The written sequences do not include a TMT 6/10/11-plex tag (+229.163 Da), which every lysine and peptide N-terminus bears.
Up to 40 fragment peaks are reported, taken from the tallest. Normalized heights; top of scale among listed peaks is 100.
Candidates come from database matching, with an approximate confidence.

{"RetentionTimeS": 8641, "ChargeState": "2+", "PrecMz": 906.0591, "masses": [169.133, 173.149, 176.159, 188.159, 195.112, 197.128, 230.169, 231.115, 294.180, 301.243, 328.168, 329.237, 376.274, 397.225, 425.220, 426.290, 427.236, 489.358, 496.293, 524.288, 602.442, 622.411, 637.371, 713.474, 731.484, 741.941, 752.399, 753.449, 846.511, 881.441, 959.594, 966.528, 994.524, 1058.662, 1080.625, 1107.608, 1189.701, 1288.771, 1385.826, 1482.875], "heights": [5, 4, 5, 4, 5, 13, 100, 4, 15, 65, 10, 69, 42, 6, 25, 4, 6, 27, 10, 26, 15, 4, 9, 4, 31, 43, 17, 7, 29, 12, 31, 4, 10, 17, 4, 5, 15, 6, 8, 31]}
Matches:
1) VPPVMVIDEILK | 99%
PTMs: only the fixed ones | Chemical formula: C79[13C]8H149N15[15N]2O21S | Calculated monoisotopic mass: 1810.1044 Da | Error: -0.4 ppm | Bond coverage: 11 of 11 | Measured neutral mass: 1810.104 Da
Fragment matches: internal-PV-CO (169.133), internal-PP (195.112), internal-PV (197.128), intact tag (230.169), internal-VM (231.115), internal-PPV (294.180), a1 (301.243), internal-PVM (328.168), b1 (329.237), y1 (376.274), internal-PPVM (425.220), b2 (426.290), internal-PVMV (427.236), y2 (489.358), internal-PPVMV (524.288), y3 (602.442), b4 (622.411), internal-PPVMVI (637.371), y4-H2O (713.474), y4 (731.484), y11^2 (741.941), b5 (753.449), y5 (846.511), y6 (959.594), y7 (1058.662), b8 (1080.625), y8 (1189.701), y9 (1288.771), y10 (1385.826), y11 (1482.875)

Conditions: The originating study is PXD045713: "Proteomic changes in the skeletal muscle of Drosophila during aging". Species of origin: Drosophila melanogaster. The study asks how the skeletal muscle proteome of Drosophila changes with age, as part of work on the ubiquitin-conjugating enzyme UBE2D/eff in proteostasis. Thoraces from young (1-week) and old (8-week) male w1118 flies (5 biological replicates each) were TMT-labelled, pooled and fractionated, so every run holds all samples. Conditions of this sample: run type: fraction series; strain: w1118; material: thorax (skeletal muscle), male; mixed conditions: age 1 week and 8 weeks; fraction: 3. The protease used was trypsin. Instrument used: Orbitrap Fusion. Fragmentation used: HCD.